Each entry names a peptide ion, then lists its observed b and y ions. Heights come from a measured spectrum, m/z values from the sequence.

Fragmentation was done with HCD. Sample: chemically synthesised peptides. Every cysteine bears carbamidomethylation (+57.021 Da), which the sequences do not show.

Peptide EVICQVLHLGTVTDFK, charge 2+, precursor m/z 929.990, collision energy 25
229.118; 17% "b2"
294.181; 100% "y2"
510.256; 33% "y4"
729.360; 17% "b6"
759.393; 33% "y13^2"
767.393; 50% "y7"
815.935; 67% "y14^2"
880.477; 33% "y8"
979.503; 33% "b8"
1017.536; 50% "y9"
1092.587; 33% "b9"
1130.620; 50% "y10"
1229.689; 17% "y11"
1565.799; 67% "b14"

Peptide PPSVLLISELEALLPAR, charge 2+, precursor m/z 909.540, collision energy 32
175.119; 14% "y1"
195.113; 4% "b2"
282.145; 18% "b3"
343.209; 28% "y3"
381.213; 42% "b4"
456.293; 12% "y4"
494.297; 38% "b5"
569.377; 5% "y5"
607.381; 39% "b6"
640.414; 21% "y6"
720.465; 17% "b7"
769.457; 13% "y7"
882.541; 16% "y8"
1011.583; 17% "y9"
1098.615; 100% "y10"
1211.699; 78% "y11"
1324.783; 63% "y12"
1437.868; 36% "y13"
1623.968; 13% "y15"
1721.021; 14% "y16"

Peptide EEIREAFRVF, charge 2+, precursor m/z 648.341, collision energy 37
166.086; 19% "y1"
259.092; 27% "b2"
265.155; 11% "y2"
421.256; 8% "y3"
462.756; 4% "y7^2"
516.267; 58% "b8^2"
519.298; 100% "y8^2"
528.278; 9% "b4"
565.801; 14% "b9^2"
568.324; 13% "y4"
583.819; 18% "y9^2"
657.320; 7% "b5"
728.357; 12% "b6"
768.404; 49% "y6"
875.426; 18% "b7"

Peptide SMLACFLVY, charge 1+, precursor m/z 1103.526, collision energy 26
219.080; 6% "b2"
281.150; 8% "y2"
332.164; 18% "b3"
394.234; 2% "y3"
403.201; 23% "b4"
541.302; 4% "y4"
563.232; 25% "b5"
701.333; 9% "y5"
710.300; 87% "b6"
772.370; 2% "y6"
823.384; 100% "b7"
922.453; 56% "b8"

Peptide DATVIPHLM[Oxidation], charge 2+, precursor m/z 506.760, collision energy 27
166.053; 18% "y1"
187.071; 27% "b2"
279.137; 14% "y2"
288.119; 22% "b3"
313.670; 2% "y5^2"
387.187; 8% "b4"
413.728; 6% "y7^2"
416.196; 15% "y3"
449.247; 4% "y8^2"
500.271; 2% "b5"
513.249; 100% "y4"
626.333; 72% "y5"
725.401; 37% "y6"
826.449; 29% "y7"
897.486; 1% "y8"

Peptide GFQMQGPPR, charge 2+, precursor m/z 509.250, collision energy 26
175.119; 8% "y1"
205.097; 33% "b2"
272.172; 5% "y2"
277.656; 1% "y5^2"
333.156; 55% "b3"
369.224; 46% "y3"
407.205; 24% "y7^2"
426.246; 100% "y4"
464.196; 10% "b4"
480.740; 5% "y8^2"
554.305; 60% "y5"
592.255; 5% "b5"
649.276; 8% "b6"
685.345; 90% "y6"
813.404; 44% "y7"

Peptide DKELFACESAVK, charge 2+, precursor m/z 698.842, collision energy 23
147.113; 28% "y1"
244.129; 43% "b2"
246.181; 15% "y2"
317.218; 7% "y3"
373.172; 51% "b3"
404.250; 11% "y4"
486.256; 44% "b4"
533.293; 11% "y5"
633.324; 36% "b5"
641.329; 62% "y11^2"
693.324; 50% "y6"
704.361; 16% "b6"
764.361; 81% "y7"
864.392; 9% "b7"
911.429; 100% "y8"
993.435; 11% "b8"
1024.513; 70% "y9"
1153.556; 70% "y10"
1250.572; 25% "b11"

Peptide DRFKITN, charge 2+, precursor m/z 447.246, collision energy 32
133.061; 97% "y1"
234.108; 100% "y2"
272.135; 19% "b2"
274.153; 4% "b4^2"
330.695; 24% "b5^2"
347.193; 5% "y3"
381.219; 55% "b6^2"
389.732; 48% "y6^2"
419.204; 13% "b3"
475.287; 2% "y4"
547.299; 92% "b4"
622.356; 5% "y5"
660.383; 60% "b5"

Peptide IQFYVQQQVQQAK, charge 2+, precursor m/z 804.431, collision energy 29
147.113; 7% "y1"
218.150; 12% "y2"
242.150; 100% "b2"
346.208; 13% "y3"
389.218; 44% "b3"
474.267; 23% "y4"
479.259; 2% "y8^2"
528.793; 3% "y9^2"
552.282; 12% "b4"
573.336; 18% "y5"
610.325; 2% "y10^2"
651.350; 7% "b5"
683.859; 6% "y11^2"
701.394; 17% "y6"
747.889; 3% "y12^2"
779.409; 3% "b6"
829.453; 22% "y7"
907.467; 2% "b7"
957.511; 41% "y8"
1035.526; 2% "b8"
1056.580; 36% "y9"
1134.594; 3% "b9"
1219.643; 30% "y10"
1366.711; 50% "y11"

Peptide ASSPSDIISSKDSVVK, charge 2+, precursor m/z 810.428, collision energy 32
147.113; 20% "y1"
159.076; 4% "b2"
246.181; 19% "y2"
343.161; 2% "b4"
345.250; 2% "y3"
432.282; 15% "y4"
538.322; 3% "y10^2"
545.220; 6% "b6"
547.309; 8% "y5"
595.835; 6% "y11^2"
639.351; 6% "y12^2"
658.304; 8% "b7"
675.404; 6% "y6"
687.877; 100% "y13^2"
731.393; 40% "y14^2"
762.436; 13% "y7"
771.388; 4% "b8"
774.909; 7% "y15^2"
849.468; 65% "y8"
962.552; 66% "y9"
1075.636; 18% "y10"
1188.574; 3% "b12"
1190.663; 10% "y11"
1275.606; 2% "b13"
1277.695; 13% "y12"
1374.747; 19% "y13"
1461.780; 3% "y14"

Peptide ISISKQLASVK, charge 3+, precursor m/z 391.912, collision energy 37
147.113; 100% "y1"
201.123; 64% "b2"
246.181; 31% "y2"
333.213; 51% "y3"
387.248; 11% "y7^2"
404.250; 60% "y4"
430.764; 13% "y8^2"
514.311; 16% "b10^2"
517.334; 56% "y5"
645.393; 48% "y6"
657.393; 8% "b6"
773.488; 17% "y7"
860.520; 51% "y8"

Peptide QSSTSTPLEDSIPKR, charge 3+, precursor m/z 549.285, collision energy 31
175.119; 9% "y1"
200.637; 4% "y3^2"
216.098; 6% "b2"
257.179; 1% "y4^2"
300.695; 4% "y5^2"
303.130; 1% "b3"
303.214; 2% "y2"
358.208; 4% "y6^2"
400.267; 43% "y3"
422.730; 5% "y7^2"
479.272; 5% "y8^2"
513.351; 6% "y4"
527.798; 100% "y9^2"
578.322; 24% "y10^2"
592.257; 3% "b6"
600.383; 17% "y5"
621.838; 14% "y11^2"
672.362; 5% "y12^2"
715.410; 24% "y6"
715.878; 7% "y13^2"
759.394; 4% "y14^2"
844.452; 31% "y7"
957.536; 9% "y8"
1054.589; 16% "y9"

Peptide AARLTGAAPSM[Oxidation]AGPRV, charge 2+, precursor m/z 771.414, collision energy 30
143.081; 8% "b2"
299.183; 100% "b3"
412.267; 29% "b4"
428.262; 17% "y4"
499.299; 25% "y5"
513.314; 12% "b5"
570.336; 8% "b6"
641.373; 25% "b7"
700.377; 12% "y14^2"
712.410; 88% "b8"
712.875; 67% "b15^2"
830.419; 75% "y8"
896.495; 12% "b10"
901.456; 38% "y9"
972.493; 12% "y10"
1029.515; 42% "y11"
1043.530; 17% "b11"
1114.567; 21% "b12"
1130.562; 38% "y12"
1171.589; 21% "b13"
1243.646; 38% "y13"

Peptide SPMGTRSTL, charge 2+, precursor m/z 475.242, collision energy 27
132.102; 8% "y1"
185.092; 33% "b2"
233.150; 7% "y2"
316.133; 4% "b3"
359.171; 1% "b7^2"
373.154; 2% "b4"
383.200; 11% "y7^2"
409.695; 8% "b8^2"
431.726; 100% "y8^2"
476.283; 3% "y4"
577.330; 11% "y5"
630.303; 2% "b6"
634.352; 98% "y6"
717.335; 3% "b7"
765.392; 88% "y7"
818.383; 7% "b8"
862.445; 4% "y8"